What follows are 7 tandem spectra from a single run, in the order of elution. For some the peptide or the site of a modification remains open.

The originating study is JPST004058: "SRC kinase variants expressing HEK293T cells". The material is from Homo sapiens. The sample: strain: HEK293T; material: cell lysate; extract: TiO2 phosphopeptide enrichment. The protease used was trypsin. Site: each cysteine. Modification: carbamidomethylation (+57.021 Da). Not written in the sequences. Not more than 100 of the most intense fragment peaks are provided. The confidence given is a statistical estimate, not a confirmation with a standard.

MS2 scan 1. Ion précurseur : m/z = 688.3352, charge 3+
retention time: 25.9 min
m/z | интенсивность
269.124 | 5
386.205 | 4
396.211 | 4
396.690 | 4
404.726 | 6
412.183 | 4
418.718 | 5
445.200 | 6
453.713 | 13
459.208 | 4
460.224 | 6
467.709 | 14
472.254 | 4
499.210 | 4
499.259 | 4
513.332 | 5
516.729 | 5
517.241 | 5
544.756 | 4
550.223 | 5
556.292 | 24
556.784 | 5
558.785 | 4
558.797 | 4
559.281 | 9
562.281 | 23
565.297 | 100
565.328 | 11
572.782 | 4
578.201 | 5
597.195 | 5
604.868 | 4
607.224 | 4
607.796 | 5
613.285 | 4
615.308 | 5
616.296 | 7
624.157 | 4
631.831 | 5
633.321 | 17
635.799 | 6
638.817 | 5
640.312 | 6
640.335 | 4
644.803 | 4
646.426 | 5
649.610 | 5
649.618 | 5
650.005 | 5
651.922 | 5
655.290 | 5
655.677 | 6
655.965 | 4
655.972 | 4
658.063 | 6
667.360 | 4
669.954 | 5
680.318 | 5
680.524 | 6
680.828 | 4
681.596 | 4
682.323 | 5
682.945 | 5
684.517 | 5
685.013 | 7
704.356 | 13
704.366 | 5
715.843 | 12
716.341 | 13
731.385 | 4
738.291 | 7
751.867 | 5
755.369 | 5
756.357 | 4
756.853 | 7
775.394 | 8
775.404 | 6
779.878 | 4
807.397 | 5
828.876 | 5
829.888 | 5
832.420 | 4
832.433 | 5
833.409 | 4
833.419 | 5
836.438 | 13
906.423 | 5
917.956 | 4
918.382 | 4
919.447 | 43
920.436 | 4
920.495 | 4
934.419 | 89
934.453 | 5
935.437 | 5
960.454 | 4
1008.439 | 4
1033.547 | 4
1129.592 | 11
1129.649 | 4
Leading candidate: NNSRVS[+79.9663]PVPLSGAAAGTEQK
How sure: 0.90
Lower-ranked matches: NNS[+79.9663]RVSPVPLSGAAAGTEQK [0.05]
These differ only in where the modification sits.
Error: -0.3 ppm; Protein's organism: Homo sapiens; Order not fixed by the main ion series: S3-S6, P7-V8, P9-L10, T17-K20
Peak annotations (first sequence):
  562.28 y5
  633.32 y6
  704.36 y7
  775.39 y8
  832.42 y9
  919.45 y10
  460.22 y10^2
  1129.59 y12
  565.30 y12^2
  917.96 y18^2
  738.29 b6
  934.42 b8
  467.71 b8^2
  572.78 b10^2
  616.30 b11^2
  644.80 b12^2
  680.32 b13^2
  715.84 b14^2
  779.88 b16^2
  386.21 y3-H2O
  615.31 y6-H2O
  556.29 y12-H2O^2
  556.78 y12-NH3^2
  640.31 b6-H3PO4
  836.44 b8-H3PO4
  418.72 b8-H3PO4^2
  635.80 b12-H2O^2
  906.42 a8
  655.68 precursor-H3PO4^3
  682.32 precursor-H2O^3
  716.34 b14^2 isotope

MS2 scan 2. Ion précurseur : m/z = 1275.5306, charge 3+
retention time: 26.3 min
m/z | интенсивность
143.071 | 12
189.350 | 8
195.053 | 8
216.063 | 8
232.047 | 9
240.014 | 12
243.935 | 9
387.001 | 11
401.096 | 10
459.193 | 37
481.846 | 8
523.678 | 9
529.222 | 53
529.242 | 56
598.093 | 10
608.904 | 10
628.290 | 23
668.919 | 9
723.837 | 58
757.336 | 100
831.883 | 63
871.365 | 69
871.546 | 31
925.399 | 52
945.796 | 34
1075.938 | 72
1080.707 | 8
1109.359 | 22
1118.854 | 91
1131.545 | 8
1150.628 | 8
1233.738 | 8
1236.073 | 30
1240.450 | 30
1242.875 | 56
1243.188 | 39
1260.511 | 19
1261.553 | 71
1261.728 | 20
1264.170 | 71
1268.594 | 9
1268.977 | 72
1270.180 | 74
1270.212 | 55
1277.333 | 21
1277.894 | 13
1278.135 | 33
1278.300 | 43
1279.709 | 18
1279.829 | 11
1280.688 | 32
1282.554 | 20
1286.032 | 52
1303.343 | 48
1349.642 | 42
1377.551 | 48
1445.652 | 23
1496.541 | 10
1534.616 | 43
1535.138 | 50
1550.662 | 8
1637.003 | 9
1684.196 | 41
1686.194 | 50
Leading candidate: EGEAAAVEGPCPSQES[+79.9663]LSQEENPEPTEDERSEEK
How sure: 0.20
Lower-ranked matches: EGEAAAVEGPCPSQESLS[+79.9663]QEENPEPTEDERSEEK [0.20]; EGEAAAVEGPCPSQESLSQEENPEPTEDERS[+79.9663]EEK [0.10]; EGEAAAVEGPCPS[+79.9663]QESLSQEENPEPTEDERSEEK [0.05]
These differ only in where the modification sits.
Peak annotations (first sequence):
  1445.65 y12
  1377.55 y23^2
  1534.62 y26^2
  1684.20 y29^2
  529.22 b6
  628.29 b7
  757.34 b8
  1242.88 precursor-H3PO4^3

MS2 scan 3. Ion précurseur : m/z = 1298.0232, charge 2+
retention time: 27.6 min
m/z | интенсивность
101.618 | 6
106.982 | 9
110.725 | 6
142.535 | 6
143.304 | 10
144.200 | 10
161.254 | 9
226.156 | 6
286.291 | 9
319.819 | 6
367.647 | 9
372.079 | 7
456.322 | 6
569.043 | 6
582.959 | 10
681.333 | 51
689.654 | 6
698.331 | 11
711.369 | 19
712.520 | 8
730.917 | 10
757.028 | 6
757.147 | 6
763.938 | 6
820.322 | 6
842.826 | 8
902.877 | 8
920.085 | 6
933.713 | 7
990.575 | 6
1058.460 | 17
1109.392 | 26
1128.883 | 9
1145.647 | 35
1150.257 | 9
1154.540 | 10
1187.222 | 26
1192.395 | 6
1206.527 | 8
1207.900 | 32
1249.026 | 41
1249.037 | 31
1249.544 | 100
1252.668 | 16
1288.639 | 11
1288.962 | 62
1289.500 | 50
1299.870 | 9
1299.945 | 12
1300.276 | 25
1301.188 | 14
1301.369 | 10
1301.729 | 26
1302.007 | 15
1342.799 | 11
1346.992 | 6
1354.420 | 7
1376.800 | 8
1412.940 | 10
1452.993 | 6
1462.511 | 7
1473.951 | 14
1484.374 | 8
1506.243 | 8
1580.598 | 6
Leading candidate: HTGMASIDSSAPETTSDS[+79.9663]S[+79.9663]PTLSR
How sure: 0.15
Lower-ranked matches: HTGMASIDSSAPETTSDSS[+79.9663]PTLS[+79.9663]R [0.10]; HTGMASIDSSAPETTSDSS[+79.9663]PT[+79.9663]LSR [0.05]; HTGMASIDSSAPETTSDS[+79.9663]SPTLS[+79.9663]R [0.05]
These differ only in where the modification sits.
Peak annotations (first sequence):
  1109.39 y9
  698.33 b7
  1058.46 b11
  1249.03 precursor-H3PO4^2
  1289.50 precursor-NH3^2

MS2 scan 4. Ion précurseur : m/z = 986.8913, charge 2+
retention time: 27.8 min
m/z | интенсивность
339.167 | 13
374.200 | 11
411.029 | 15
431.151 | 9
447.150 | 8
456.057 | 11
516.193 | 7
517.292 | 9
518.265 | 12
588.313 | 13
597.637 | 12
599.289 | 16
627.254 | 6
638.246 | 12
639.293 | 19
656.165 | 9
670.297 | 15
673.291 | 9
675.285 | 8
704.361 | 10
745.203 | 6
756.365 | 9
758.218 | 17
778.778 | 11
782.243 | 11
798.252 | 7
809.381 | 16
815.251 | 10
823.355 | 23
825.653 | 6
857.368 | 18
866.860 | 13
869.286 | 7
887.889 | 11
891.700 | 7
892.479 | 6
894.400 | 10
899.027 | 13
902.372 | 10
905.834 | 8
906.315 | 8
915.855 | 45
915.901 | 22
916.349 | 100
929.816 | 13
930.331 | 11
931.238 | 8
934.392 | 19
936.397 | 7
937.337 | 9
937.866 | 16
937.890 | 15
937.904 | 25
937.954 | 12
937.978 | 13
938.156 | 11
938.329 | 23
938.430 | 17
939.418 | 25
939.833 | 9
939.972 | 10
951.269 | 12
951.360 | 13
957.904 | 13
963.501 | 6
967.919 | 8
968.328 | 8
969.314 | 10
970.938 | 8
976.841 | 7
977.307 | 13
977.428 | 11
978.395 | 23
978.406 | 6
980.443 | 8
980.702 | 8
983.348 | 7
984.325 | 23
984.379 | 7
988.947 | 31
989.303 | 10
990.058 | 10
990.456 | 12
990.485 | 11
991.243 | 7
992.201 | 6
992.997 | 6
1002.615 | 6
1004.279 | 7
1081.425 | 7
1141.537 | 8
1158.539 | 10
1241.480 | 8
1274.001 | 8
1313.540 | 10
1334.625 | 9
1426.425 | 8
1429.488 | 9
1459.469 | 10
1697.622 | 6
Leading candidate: AAPCDY[+79.9663]GPAPAFY[+79.9663]REK
How sure: 0.90
Error: +2.7 ppm; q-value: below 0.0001; Protein's organism: Homo sapiens; Order not fixed by the main ion series: P3-Y6, P8-A9, P10-F12, Y13-R14, E15-K16
Peak annotations:
  675.29 y4
  990.46 y7
  1158.54 y9
  915.86 y14^2
  951.36 y15^2
  758.22 b6
  815.25 b7
  983.35 b9
  1697.62 b14
  937.90 precursor-H3PO4^2

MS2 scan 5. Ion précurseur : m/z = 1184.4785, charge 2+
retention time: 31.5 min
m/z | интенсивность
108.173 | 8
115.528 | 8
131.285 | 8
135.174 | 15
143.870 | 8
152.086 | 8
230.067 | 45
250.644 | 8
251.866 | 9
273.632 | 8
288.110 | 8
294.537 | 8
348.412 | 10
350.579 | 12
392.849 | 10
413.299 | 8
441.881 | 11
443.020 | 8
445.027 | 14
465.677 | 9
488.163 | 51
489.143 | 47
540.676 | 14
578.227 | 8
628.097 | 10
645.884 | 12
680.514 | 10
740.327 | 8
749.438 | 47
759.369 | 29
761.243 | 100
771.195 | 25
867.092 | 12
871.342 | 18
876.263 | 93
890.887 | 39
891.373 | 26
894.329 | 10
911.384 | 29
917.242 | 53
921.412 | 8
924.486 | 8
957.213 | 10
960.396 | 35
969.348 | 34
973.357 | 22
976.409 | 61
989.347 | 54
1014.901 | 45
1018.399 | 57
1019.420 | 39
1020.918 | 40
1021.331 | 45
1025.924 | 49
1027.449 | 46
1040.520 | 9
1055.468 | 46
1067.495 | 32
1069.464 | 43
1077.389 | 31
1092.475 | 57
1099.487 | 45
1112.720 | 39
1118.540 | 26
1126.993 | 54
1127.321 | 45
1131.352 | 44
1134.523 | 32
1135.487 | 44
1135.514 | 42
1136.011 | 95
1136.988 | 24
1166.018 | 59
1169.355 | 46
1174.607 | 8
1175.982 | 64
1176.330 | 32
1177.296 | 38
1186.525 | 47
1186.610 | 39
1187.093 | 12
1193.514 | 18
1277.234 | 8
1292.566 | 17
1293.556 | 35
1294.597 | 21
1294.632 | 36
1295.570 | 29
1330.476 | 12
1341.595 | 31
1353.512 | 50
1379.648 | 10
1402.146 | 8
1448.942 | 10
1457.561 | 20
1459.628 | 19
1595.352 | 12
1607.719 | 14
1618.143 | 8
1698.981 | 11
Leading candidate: DTTS[+79.9663]FEDISPQGVSDDSSTGSR
How sure: 0.60
Lower-ranked matches: DTT[+79.9663]SFEDISPQGVSDDSSTGSR [0.20]; DT[+79.9663]TSFEDISPQGVSDDSSTGSR [0.10]
These differ only in where the modification sits.
Protein's organism: Homo sapiens
Peak annotations (first sequence):
  911.38 y9
  1292.57 y13
  1607.72 y16
  1025.92 y19^2
  761.24 b6
  876.26 b7
  989.35 b8
  1457.56 b13
  894.33 y9-NH3
  1027.45 y20-H3PO4^2
  891.37 b8-H3PO4
  1135.49 precursor-H3PO4^2
  1175.98 precursor-NH3^2

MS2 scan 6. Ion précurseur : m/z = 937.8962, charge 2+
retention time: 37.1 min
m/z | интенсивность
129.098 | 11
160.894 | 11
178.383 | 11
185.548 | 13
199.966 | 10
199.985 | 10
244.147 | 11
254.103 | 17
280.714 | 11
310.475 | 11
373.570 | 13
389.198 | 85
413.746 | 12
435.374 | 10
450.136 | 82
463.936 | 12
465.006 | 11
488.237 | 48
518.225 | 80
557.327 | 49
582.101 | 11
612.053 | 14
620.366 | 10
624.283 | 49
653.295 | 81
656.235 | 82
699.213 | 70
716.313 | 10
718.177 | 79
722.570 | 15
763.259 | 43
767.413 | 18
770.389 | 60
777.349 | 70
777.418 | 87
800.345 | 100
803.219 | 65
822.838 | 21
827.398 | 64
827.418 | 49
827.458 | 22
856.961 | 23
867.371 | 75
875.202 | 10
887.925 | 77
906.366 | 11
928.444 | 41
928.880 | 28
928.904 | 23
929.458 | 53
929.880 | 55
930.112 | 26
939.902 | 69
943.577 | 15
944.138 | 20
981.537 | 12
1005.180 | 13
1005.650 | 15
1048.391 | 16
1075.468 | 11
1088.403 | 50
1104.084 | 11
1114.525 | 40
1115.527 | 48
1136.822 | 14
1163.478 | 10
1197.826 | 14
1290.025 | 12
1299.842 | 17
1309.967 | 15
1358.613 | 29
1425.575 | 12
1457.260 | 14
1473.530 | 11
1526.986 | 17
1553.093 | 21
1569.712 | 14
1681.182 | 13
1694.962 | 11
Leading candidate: SGMIEY[+79.9663]WTGPPHEYK
How sure: 0.90
Error: +1.7 ppm; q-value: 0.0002; Protein's organism: Homo sapiens; Order not fixed by the main ion series: S1-M3, I4-E5, P10-K15
Peak annotations:
  770.39 y6
  827.40 y7
  928.44 y8
  1114.53 y9
  800.35 y12^2
  518.23 b5
  1048.39 b8
  928.88 precursor-H2O^2
  1115.53 y9 isotope

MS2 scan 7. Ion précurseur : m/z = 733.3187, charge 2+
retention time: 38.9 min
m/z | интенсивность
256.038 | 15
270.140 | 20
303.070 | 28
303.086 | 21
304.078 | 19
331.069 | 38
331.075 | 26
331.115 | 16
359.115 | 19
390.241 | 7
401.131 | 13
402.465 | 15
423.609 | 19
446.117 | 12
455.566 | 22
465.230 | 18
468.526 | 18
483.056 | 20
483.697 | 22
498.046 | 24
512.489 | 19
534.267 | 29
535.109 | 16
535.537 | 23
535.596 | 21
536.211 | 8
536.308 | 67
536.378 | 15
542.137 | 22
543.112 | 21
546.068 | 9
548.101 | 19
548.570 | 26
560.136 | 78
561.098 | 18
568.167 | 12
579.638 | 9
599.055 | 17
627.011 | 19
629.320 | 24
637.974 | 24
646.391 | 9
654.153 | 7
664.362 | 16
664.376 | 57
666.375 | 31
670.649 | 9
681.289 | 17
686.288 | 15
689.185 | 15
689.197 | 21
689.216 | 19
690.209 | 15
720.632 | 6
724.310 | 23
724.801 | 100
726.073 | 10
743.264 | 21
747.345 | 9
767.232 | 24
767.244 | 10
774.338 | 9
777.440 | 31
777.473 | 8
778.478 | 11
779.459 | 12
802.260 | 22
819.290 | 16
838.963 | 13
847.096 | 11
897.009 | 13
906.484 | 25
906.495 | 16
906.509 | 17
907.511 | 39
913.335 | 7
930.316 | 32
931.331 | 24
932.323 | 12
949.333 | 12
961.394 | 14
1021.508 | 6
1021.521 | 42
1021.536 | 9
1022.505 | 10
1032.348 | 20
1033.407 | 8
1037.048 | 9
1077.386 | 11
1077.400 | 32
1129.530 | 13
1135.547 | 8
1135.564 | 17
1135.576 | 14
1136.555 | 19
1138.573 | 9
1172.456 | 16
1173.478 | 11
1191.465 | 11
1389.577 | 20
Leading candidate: SY[+79.9663]NDELQFLEK
How sure: 0.99
Error: +3.7 ppm; Protein's organism: Homo sapiens; Order not fixed by the main ion series: S1-Y2, L9-K11
Peak annotations:
  536.31 y4
  664.36 y5
  777.44 y6
  906.50 y7
  1021.52 y8
  1135.56 y9
  331.07 b2
  560.14 b4
  689.19 b5
  802.26 b6
  930.32 b7
  1077.39 b8
  681.29 y10-NH3^2
  542.14 b4-H2O
  543.11 b4-NH3
  1172.46 b9-H2O
  303.07 a2
  724.31 precursor-H2O^2
  724.80 precursor-NH3^2